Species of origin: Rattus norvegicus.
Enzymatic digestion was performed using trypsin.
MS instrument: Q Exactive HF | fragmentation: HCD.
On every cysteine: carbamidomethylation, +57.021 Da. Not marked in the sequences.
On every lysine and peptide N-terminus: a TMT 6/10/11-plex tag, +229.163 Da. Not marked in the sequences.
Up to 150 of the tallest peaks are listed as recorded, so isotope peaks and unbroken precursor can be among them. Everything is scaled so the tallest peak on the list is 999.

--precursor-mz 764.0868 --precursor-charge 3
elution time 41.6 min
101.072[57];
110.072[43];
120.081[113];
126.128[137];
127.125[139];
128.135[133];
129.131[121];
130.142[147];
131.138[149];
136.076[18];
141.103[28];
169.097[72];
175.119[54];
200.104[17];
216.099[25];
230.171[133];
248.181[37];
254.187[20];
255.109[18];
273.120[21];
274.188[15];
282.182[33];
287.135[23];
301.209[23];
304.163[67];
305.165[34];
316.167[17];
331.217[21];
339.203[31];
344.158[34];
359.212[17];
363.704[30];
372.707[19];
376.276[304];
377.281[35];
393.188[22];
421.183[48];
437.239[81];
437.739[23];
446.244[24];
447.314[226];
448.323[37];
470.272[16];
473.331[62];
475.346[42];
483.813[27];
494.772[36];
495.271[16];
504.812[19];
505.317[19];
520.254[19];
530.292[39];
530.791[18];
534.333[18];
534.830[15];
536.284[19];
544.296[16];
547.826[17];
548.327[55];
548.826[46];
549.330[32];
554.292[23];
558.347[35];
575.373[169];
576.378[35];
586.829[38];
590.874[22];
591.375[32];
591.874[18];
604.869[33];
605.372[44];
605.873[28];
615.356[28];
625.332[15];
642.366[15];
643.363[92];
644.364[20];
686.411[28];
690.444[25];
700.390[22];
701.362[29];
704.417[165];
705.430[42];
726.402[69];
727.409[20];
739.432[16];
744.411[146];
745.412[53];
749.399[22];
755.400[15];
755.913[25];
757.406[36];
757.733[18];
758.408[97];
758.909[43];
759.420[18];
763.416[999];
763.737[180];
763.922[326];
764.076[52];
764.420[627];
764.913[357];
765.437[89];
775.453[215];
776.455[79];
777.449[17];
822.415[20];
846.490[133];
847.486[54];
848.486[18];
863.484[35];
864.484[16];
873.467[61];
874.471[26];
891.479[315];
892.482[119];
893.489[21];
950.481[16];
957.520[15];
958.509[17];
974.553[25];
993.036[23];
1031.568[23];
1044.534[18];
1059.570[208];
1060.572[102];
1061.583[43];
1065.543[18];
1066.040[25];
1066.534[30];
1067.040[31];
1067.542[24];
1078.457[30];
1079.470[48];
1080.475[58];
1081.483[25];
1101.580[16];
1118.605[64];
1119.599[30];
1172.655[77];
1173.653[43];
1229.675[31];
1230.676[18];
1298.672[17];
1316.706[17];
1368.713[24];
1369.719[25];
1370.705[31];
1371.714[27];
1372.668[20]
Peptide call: EQGVTFPAIGSQAAEQAK
Confidence in the match: 0.99
Mods: only the fixed ones
Precursor error: +0.7 ppm
Explained intensity: 50%
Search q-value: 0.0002
Protein match: RCG55706 (Stam, A0A0G2K9W6)
Order not fixed by the main ion series: Q2-G3, P7-A8
Fragment assignments:
- imm. Q, 101.07
- imm. F, 120.08
- tag reporter, 126.13
- tag reporter, 127.13
- tag reporter, 128.14
- tag reporter, 129.13
- tag reporter, 130.14
- tag reporter, 131.14
- internal PA-CO, 141.10
- internal PA, 169.10
- internal QA, 200.10
- internal SQ, 216.10
- whole tag, 230.17
- internal GSQ-H2O, 255.11
- internal GSQ, 273.12
- internal PAI, 282.18
- internal SQA, 287.14
- internal FPA, 316.17
- a1, 331.22
- internal PAIG, 339.20
- internal GSQA, 344.16
- b1, 359.21
- y1, 376.28
- y1 M+1, 377.28
- y2, 447.31
- b3, 544.30
- internal PAIGSQ, 554.29
- y3-NH3, 558.35
- y3, 575.37
- y3 M+1, 576.38
- b4, 643.36
- b4 M+1, 644.36
- y4-H2O, 686.41
- y12 2+, 700.39
- y4, 704.42
- b5-H2O, 726.40
- b5-H2O M+1, 727.41
- b5, 744.41
- b5 M+1, 745.41
- precursor-NH3 3+, 758.41
- y5, 775.45
- y5 M+1, 776.46
- y6, 846.49
- y6 M+1, 847.49
- y6 M+2, 848.49
- a6, 863.48
- a6 M+1, 864.48
- b6-H2O, 873.47
- b6-H2O M+1, 874.47
- b6, 891.48
- b6 M+1, 892.48
- b6 M+2, 893.49
- y7-NH3, 957.52
- y7, 974.55
- a8, 1031.57
- b8, 1059.57
- b8 M+1, 1060.57
- b8 M+2, 1061.58
- y9-NH3, 1101.58
- y9, 1118.61
- y9 M+1, 1119.60
- b9, 1172.66
- b9 M+1, 1173.65
- b10, 1229.68
- b10 M+1, 1230.68
- b11, 1316.71